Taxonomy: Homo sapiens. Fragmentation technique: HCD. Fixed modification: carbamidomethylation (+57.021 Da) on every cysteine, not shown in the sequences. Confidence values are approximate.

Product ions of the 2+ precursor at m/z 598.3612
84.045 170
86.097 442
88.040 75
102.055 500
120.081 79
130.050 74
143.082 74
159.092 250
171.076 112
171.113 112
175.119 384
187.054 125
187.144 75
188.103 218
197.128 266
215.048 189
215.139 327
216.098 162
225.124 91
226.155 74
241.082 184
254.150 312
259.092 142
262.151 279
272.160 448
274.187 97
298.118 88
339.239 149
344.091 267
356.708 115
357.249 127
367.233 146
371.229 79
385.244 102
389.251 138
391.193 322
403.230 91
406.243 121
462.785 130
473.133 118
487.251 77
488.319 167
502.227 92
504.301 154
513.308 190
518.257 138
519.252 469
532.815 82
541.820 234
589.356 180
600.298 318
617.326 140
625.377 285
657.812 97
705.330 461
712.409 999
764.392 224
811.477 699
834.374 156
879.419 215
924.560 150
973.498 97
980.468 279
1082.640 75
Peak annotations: 712.409: y6, 811.477: y7, 272.160: b3, 86.097: immonium L/I, 175.119: y1, 215.139: int. TL, 254.150: b3-H2O, 625.377: y5, 197.128: int. TL-H2O, 541.820: y10²⁺, 513.308: y9²⁺, 589.356: precursor-H2O²⁺, 488.319: y4, 504.301: y9-H2O²⁺, 924.560: y8, 367.233: b4-H2O, 389.251: y3, 462.785: y8²⁺, 357.249: a4, 406.243: y7²⁺, 356.708: y6²⁺, 171.113: b2, 385.244: b4, 532.815: y10-H2O²⁺, 371.229: int. GTLV, 187.144: int. TL-CO, 1082.640: y10
Call: LGTLVSHVTLR (prob. 99%)
Elemental formula: C53H94N16O15 | Monoisotopic mass: 1194.7085 Da | Precursor mass error: -0.5 ppm | Intensity explained: 49% | Cleavages seen: 9 of 10 | Organism: Homo sapiens